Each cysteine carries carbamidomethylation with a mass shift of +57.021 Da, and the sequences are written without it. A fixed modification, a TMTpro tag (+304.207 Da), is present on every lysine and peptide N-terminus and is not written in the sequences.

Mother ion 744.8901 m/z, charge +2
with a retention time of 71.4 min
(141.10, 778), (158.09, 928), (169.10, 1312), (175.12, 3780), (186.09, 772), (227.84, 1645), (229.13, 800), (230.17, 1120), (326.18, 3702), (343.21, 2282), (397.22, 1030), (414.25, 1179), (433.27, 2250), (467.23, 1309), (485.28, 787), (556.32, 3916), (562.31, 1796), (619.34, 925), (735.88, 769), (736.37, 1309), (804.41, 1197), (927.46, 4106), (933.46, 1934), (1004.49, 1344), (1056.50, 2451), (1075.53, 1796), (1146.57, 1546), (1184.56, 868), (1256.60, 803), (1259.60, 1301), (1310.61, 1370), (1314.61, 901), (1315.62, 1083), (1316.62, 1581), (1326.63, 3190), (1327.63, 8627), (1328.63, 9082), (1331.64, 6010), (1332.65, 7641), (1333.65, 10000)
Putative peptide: QEGGQEAAAPAR (confidence 99%)
Modifications: only the fixed ones
Theoretical neutral mass: 1487.7653 Da
Precursor mass error: +0.2 ppm
Explained intensity: 43%
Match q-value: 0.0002
Source protein: DNA-binding protein SMUBP-2 (IGHMBP2, P38935)
Order not fixed by the main ion series: G4-Q5, P10-A11
Annotated peaks: {"y1": 175.12, "y3": 343.21, "y4": 414.25, "y5": 485.28, "y6": 556.32, "y10": 927.46, "y11": 1056.50, "b1": 433.27, "b2": 562.31, "b3": 619.34, "b5": 804.41, "b6": 933.46, "b7": 1004.49, "b8": 1075.53, "b9": 1146.57, "y1-NH3": 158.09, "y2-NH3": 229.13, "y3-NH3": 326.18, "y4-NH3": 397.22, "precursor-H2O^2+": 735.88, "precursor-NH3^2+": 736.37, "int AP-CO": 141.10, "int AP": 169.10, "int GQ": 186.09}

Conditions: Sample from Homo sapiens. The study identifies TBK1 phosphorylation targets linked to ALS/FTD by comparing isogenic induced pluripotent stem cell lines with different TBK1 genotypes, both as proliferating stem cells and as induced excitatory neurons. Samples were multiplexed with TMTpro 18-plex labels and analysed by phosphoproteomics normalised to protein abundance. Conditions of this sample: method: TMTpro 18-plex, Orbitrap HCD MS2. Enzymatic digestion was performed using trypsin. Tandem mass spectra were obtained by HCD.